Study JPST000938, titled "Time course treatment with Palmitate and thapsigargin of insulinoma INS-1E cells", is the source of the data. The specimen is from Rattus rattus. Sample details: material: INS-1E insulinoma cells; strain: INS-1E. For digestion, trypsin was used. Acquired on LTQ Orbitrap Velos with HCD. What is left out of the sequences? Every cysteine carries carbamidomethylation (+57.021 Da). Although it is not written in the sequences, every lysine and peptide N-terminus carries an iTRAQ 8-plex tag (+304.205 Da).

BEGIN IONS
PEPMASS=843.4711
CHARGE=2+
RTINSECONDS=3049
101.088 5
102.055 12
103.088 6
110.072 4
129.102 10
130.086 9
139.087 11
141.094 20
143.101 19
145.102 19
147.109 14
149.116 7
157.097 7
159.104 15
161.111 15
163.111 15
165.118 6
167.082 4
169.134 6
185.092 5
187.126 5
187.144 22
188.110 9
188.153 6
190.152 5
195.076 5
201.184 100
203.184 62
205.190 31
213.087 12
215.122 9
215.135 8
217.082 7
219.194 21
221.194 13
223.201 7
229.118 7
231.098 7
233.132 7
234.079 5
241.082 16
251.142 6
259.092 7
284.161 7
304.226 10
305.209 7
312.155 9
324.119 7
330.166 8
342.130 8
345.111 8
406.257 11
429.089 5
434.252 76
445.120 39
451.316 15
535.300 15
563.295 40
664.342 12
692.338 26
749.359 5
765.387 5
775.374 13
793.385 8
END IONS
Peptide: EEETLDTIK (confidence 0.99)
Calculated mass: 1684.9345 Da; Matched intensity: 28%
Interpreted peaks: 451.316 is y1; 434.252 is b1; 563.295 is b2; 692.338 is b3; 793.385 is b4; 775.374 is b4-H2O; 406.257 is a1; 535.300 is a2; 664.342 is a3; 765.387 is a4; 312.155 is int(TLD-H2O); 330.166 is int(TLD); 102.055 is immonium E; 305.209 is tag ion